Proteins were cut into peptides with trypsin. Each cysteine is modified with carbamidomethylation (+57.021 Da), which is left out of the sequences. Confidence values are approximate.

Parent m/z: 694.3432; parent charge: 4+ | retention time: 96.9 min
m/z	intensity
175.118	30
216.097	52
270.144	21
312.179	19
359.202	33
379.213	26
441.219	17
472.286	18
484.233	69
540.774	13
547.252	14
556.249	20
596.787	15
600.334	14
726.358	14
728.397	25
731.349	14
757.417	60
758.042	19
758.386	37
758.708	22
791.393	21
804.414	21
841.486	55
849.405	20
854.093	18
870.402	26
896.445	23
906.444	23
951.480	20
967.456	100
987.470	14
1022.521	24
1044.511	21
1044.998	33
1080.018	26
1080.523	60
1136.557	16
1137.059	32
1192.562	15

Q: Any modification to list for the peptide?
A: The answer is no.

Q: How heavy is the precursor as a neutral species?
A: The value is 2773.344 Da, the product of (m/z − 1.00728) and 4.

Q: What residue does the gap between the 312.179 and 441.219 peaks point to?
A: Observed difference: 129.040. Matching residue: glutamate (E). Residue mass: 129.043.

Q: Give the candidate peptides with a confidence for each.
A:
1. TNSTVLANYIEDHHVLPGSGIDEHR (99%)

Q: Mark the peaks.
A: 175.118 [y1]; 312.179 [y2]; 441.219 [y3]; 556.249 [y4]; 726.358 [y6]; 870.402 [y8]; 967.456 [y9]; 484.233 [y9++]; 1080.523 [y10]; 540.774 [y10++]; 849.405 [y15++]; 987.470 [y17++]; 1044.511 [y18++]; 1080.018 [y19++]; 1136.557 [y20++]; 758.042 [y20+++]; 216.097 [b2]; 1044.998 [b20-NH3++]; 1137.059 [y20++ M+1]

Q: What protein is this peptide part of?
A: Uncharacterized protein (AXX17_At3g44550, A0A178V8C7), residues 868 to 892; it is shared, with other genes numbering 3.

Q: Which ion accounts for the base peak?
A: Ion: y9. m/z: 967.456. Corresponds to the last 9 residues (PGSGIDEHR), charge 1+.